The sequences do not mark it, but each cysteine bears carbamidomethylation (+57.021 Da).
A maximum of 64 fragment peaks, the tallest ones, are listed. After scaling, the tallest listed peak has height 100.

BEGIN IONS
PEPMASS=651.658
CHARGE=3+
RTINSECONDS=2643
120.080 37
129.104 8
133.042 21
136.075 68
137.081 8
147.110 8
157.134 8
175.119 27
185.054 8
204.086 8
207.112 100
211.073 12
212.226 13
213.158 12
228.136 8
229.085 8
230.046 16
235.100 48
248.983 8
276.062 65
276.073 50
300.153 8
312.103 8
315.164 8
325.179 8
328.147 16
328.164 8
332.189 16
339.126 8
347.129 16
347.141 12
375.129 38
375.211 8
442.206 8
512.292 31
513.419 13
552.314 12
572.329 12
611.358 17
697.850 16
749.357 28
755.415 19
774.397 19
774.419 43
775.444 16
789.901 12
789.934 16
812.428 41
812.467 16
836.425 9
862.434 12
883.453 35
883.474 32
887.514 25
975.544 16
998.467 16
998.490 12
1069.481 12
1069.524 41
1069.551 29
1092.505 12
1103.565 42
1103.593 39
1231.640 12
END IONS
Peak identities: 175.119 (y1 +R), 512.292 (y4 +HSL), 611.358 (y5 +V), 774.419 (y6 +Y), 887.514 (y7 +L), 1103.593 (y9 +DT), 552.314 (y9^2), 1231.640 (y10 +Q), 697.850 (y11^2 +Y), 789.934 (y13^2 +LA), 276.062 (b2 +CD), 375.129 (b3 +V), 133.042 (a1), 347.141 (a3), 136.075 (imm(Y)), 137.081 (imm(Y)+i)
Best candidate: CDVLAYQDTLYVHSLR - 99%
Modifications: only the fixed ones; Elemental formula: C86H133N23O27S; Theoretical neutral mass: 1951.9462 Da; Share of listed intensity explained: 33%; Backbone bonds with an ion: 10 of 15; Observed mass: 1951.952 Da; Residues the ladder does not order: C1-D2, L4-A5, D8-T9, H13-L15

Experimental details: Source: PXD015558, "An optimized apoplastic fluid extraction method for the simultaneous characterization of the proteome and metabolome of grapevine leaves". Organism(s): Vitis vinifera. The study optimises a vacuum-infiltration-centrifugation method to extract apoplastic fluid from grapevine leaves for simultaneous proteome and metabolome profiling. Two cultivars, Trincadeira and Regent, were sampled from clonal plants. Proteins were fractionated by 1D gel and digested in-gel. The sample: material: leaf apoplastic fluid; extract: apoplastic proteins, methanol/ammonium acetate precipitated, in-gel trypsin digest. enzyme=trypsin. Instrument used: TripleTOF 6600.